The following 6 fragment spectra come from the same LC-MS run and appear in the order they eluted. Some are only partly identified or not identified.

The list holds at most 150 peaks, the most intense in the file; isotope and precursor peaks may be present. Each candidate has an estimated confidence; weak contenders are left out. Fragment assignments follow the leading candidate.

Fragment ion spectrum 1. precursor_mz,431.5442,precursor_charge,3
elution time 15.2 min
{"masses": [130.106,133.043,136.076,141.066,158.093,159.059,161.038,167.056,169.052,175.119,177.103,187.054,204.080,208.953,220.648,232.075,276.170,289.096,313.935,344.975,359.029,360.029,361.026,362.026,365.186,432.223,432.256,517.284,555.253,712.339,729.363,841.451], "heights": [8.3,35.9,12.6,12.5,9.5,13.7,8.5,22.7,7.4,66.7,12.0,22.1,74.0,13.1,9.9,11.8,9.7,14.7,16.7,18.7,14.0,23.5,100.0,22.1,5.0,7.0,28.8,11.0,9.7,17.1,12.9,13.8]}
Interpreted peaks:
| m/z | ion |
|---|---|
| 175.119 | y1 +R |
| 517.284 | y4 +EGR |
| 729.363 | y6 +PD |
| 365.186 | y6++ |
| 232.075 | b2 +C[Carbamidomethyl]A |
| 289.096 | b3 +G |
| 158.093 | y1-NH3 |
| 712.339 | y6-NH3 |
| 133.043 | a1 |
| 204.080 | a2 |
| 276.170 | internal FK |
| 555.253 | internal PDEGR |
Proposed peptide: C[Carbamidomethyl]AGFKPDEGRR
ID confidence: 99%
Modified residues: carbamidomethylation on C1
Formula: C53H85N19O17S
Precursor mass error: +1.2 ppm
Intensity explained: 42%

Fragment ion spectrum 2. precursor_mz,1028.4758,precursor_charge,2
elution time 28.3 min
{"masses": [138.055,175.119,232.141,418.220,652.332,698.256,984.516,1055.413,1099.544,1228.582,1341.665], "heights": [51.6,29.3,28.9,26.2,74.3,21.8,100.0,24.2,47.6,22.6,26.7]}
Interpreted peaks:
| m/z | ion |
|---|---|
| 175.119 | y1 +R |
| 232.141 | y2 +G |
| 418.220 | y3 +W |
| 652.332 | y5 +PH |
| 984.516 | y8 +GKF |
| 1099.544 | y9 +D |
| 1228.582 | y10 +E |
| 1341.665 | y11 +L |
| 698.256 | b6-NH3 |
| 1055.413 | b9-NH3 |
Proposed peptide: QC[Carbamidomethyl]TSTHLEDGKFPHWGR
ID confidence: 75%
Runners-up: anything else, 25%

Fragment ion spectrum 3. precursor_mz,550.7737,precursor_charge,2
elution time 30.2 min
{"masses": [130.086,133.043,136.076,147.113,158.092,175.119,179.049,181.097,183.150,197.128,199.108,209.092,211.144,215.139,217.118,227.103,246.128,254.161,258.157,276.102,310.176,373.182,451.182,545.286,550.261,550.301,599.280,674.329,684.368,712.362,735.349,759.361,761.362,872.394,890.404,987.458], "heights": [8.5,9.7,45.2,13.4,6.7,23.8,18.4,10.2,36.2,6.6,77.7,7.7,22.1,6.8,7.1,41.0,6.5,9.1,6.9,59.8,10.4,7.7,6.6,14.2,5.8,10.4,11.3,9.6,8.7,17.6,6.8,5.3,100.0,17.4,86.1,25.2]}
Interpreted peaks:
| m/z | ion |
|---|---|
| 179.049 | y1 +C[Carbamidomethyl] |
| 276.102 | y2 +P |
| 545.286 | y4 +RL |
| 674.329 | y5 +E |
| 761.362 | y6 +S |
| 890.404 | y7 +E |
| 987.458 | y8 +P |
| 211.144 | b2 +LP |
| 712.362 | b6 |
| 872.394 | y7-H2O |
| 183.150 | a2 |
| 684.368 | a6 |
| 199.108 | internal PE-CO |
| 209.092 | internal PE-H2O |
| 227.103 | internal PE |
| 373.182 | internal SER |
| 599.280 | internal PESER |
| 133.043 | Imm-C(cam) |
Proposed peptide: LPESERLPC[Carbamidomethyl]
ID confidence: 99%
Modified residues: carbamidomethylation on C9
Formula: C46H77N13O16S
Precursor mass error: -0.3 ppm
Intensity explained: 74%

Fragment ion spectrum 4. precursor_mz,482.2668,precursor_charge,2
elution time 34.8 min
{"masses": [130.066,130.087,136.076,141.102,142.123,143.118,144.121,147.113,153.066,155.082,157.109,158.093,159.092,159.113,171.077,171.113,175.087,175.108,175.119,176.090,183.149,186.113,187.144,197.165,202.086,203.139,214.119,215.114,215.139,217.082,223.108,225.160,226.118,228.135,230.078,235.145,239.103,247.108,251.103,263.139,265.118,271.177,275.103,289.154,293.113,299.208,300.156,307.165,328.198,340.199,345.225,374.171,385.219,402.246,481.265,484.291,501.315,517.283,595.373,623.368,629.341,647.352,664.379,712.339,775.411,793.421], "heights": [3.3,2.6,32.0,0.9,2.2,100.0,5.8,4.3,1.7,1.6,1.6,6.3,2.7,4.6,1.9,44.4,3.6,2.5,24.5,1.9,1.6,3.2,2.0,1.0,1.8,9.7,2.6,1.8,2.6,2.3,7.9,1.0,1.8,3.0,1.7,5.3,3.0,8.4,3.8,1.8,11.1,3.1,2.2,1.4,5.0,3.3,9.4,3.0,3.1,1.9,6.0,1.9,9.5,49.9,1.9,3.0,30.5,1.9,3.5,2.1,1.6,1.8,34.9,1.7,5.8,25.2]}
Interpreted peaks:
| m/z | ion |
|---|---|
| 175.119 | y1 +R |
| 402.246 | y3 +NI |
| 501.315 | y4 +V |
| 664.379 | y5 +Y |
| 793.421 | y6 +E |
| 171.113 | b2 +IG |
| 300.156 | b3 +E |
| 157.109 | y1-H2O |
| 158.093 | y1-NH3 |
| 271.177 | y2-NH3 |
| 385.219 | y3-NH3 |
| 484.291 | y4-NH3 |
| 647.352 | y5-NH3 |
| 775.411 | y6-H2O |
| 143.118 | a2 |
| 214.119 | internal VN |
| 228.135 | internal NI |
| 235.145 | internal YV-CO |
| 263.139 | internal YV |
| 265.118 | internal EY-CO |
| 275.103 | internal EY-H2O |
| 293.113 | internal EY |
| 136.076 | Imm-Y |
| 144.121 | a2 13C |
Proposed peptide: IGEYVNIR
ID confidence: 99%
Modified residues: none
Formula: C43H70N12O13
Precursor mass error: +0.5 ppm
Intensity explained: 78%

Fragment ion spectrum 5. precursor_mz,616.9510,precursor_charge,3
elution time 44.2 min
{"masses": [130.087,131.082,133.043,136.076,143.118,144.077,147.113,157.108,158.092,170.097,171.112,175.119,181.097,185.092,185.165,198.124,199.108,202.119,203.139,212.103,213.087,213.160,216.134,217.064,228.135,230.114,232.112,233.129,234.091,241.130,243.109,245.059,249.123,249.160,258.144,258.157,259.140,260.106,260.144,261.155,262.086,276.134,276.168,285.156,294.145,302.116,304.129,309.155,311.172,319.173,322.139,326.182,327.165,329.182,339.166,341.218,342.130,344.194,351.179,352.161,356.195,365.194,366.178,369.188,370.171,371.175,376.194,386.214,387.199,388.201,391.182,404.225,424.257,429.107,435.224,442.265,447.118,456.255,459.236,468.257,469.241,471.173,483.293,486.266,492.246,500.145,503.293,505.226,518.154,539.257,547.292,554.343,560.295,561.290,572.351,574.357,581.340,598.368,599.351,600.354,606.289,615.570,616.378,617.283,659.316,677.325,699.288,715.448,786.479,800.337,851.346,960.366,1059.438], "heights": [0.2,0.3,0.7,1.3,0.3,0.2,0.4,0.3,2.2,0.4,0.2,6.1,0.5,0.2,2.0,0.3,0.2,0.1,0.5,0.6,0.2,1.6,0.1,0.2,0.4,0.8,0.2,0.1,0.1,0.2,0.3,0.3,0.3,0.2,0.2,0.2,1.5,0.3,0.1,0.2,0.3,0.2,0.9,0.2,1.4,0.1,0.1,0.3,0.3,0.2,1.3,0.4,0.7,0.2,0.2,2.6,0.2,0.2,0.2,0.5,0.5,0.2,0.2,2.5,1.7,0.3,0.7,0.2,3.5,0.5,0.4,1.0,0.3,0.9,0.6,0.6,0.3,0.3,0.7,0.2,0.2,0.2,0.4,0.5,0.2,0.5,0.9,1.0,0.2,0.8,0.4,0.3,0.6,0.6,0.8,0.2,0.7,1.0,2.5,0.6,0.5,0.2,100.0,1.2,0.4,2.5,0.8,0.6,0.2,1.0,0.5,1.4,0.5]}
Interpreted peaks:
| m/z | ion |
|---|---|
| 175.119 | y1 +R |
| 319.173 | y3 +GS |
| 376.194 | y4 +G |
| 539.257 | y5 +Y |
| 699.288 | y6 +C[Carbamidomethyl] |
| 800.337 | y7 +T |
| 960.366 | y8 +C[Carbamidomethyl] |
| 1059.438 | y9 +V |
| 322.139 | b2 +[Carbamidomethyl]-TY |
| 435.224 | b3 +L |
| 492.246 | b4 +G |
| 606.289 | b5 +N |
| 677.325 | b6 +A |
| 157.108 | y1-H2O |
| 158.092 | y1-NH3 |
| 304.129 | b2-H2O |
| 659.316 | b6-H2O |
| 131.082 | a1 |
| 294.145 | a2 |
| 243.109 | internal GNA |
| 285.156 | internal LGN |
| 356.195 | internal LGNA |
| 133.043 | Imm-C(cam) |
| 136.076 | Imm-Y |
Proposed peptide: [Carbamidomethyl]-TYLGNALVC[Carbamidomethyl]TC[Carbamidomethyl]YGGSR
ID confidence: 75%
Runners-up: anything else, 25%

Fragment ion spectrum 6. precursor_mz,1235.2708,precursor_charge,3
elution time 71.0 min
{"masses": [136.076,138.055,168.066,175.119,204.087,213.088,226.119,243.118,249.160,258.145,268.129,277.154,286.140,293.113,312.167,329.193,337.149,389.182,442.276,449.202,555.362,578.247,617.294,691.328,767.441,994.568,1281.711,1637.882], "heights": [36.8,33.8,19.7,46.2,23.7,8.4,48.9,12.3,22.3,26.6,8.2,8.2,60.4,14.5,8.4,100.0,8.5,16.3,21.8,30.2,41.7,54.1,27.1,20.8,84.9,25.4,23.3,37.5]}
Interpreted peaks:
| m/z | ion |
|---|---|
| 175.119 | y1 +R |
| 329.193 | y3 +PG |
| 442.276 | y4 +L |
| 555.362 | y5 +L |
| 767.441 | y7 +PD |
| 994.568 | y9 +NI |
| 1281.711 | y12 +TSV |
| 1637.882 | y16 |
| 286.140 | b2 +[Carbamidomethyl]-VE |
| 449.202 | b3 +Y |
| 578.247 | b4 +E |
| 691.328 | b5 +L |
| 312.167 | y3-NH3 |
| 268.129 | b2-H2O |
| 258.145 | a2 |
| 213.088 | internal PD |
| 226.119 | internal PQ |
| 249.160 | internal YL-CO |
| 277.154 | internal YL |
| 293.113 | internal EY |
| 389.182 | internal PQY |
| 617.294 | internal PQYLD |
| 136.076 | Imm-Y |
Proposed peptide: [Carbamidomethyl]-VEYELSEEGDEPQYLDLPSTATSVNIPDLLPGR
ID confidence: 40%
Runners-up: anything else, 60%

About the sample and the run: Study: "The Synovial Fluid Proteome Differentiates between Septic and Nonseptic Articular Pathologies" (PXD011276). Origin (species): Equus caballus. The study profiles the equine synovial fluid proteome to find protein markers that separate septic from non-septic joint disease, and osteoarthritis from osteochondrosis. Synovial fluid from clinically diagnosed horses and from healthy abattoir joints was compared by label-free quantitative proteomics. The runs here cover the healthy, osteoarthritis and osteochondrosis groups. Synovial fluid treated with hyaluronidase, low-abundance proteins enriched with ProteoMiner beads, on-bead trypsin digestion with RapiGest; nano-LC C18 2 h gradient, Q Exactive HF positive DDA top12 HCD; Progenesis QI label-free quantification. Sample conditions: material: synovial fluid; health: osteoarthritis; extract: ProteoMiner low-abundance protein enrichment, on-bead tryptic digest. Protein cleavage by trypsin.